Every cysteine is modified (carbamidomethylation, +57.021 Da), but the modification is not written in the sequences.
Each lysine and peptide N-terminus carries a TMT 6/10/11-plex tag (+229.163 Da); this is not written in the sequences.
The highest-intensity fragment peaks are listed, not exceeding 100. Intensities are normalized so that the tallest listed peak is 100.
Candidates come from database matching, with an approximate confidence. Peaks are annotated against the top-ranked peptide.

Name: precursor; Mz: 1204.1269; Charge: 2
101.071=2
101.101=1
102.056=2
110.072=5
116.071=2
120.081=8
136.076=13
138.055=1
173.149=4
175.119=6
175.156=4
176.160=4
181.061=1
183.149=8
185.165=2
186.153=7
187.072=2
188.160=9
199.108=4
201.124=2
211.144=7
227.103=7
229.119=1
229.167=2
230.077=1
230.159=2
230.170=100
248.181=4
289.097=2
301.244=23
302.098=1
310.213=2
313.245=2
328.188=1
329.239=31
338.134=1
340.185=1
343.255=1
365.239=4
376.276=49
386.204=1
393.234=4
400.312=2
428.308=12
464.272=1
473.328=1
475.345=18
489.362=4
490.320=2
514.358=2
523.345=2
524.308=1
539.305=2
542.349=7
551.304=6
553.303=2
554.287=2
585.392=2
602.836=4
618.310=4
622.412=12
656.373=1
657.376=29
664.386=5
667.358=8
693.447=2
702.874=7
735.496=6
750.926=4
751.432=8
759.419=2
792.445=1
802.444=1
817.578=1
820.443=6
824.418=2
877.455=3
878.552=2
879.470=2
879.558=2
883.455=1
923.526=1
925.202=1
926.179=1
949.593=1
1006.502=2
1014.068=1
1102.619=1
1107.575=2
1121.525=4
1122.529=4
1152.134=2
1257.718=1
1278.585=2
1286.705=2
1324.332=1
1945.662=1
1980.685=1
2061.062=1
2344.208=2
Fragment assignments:
102.056 immonium E
120.081 immonium F
136.076 immonium Y
187.072 internal GE
230.077 internal ND
230.170 whole tag
301.244 a(1)
302.098 internal GED
328.188 internal AE(+14.02)L
329.239 b(1)
338.134 internal SSY
376.276 y(1)
400.312 a(2)
428.308 b(2)
475.345 y(2)
514.358 a(3)
542.349 b(3)
622.412 y(3)
657.376 b(4)
735.496 y(4)
792.445 a(5)
820.443 b(5)
877.455 b(6)
878.552 y(5)
879.558 y(5) isotope
949.593 y(6)
1006.502 b(7)
1121.525 b(8)
1122.529 b(8) isotope
1286.705 y(9)
First choice: VVNDYGEDSSYAE(+14.02)LFVK
How sure: 90%
Theoretical neutral mass: 2406.2361 Da
Mass error: +1.3 ppm
Explained intensity: 64%
Neutral mass: 2406.239 Da
Order not fixed by the main ion series: S9-Y11

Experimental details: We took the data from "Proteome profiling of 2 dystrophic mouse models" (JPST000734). The origin of the sample is Mus musculus. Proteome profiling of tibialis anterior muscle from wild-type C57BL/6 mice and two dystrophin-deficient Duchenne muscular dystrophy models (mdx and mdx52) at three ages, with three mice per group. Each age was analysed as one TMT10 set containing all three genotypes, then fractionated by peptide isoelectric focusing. Sample details: strain: C57BL/6 background; material: tibialis anterior muscle; health: mixed: healthy and Duchenne muscular dystrophy models; multiplexed genotypes: wild type, mdx, mdx52 (3 mice each); fraction: IEF fraction 17. Digestion enzyme: trypsin. Spectra were recorded on Q Exactive using HCD fragmentation.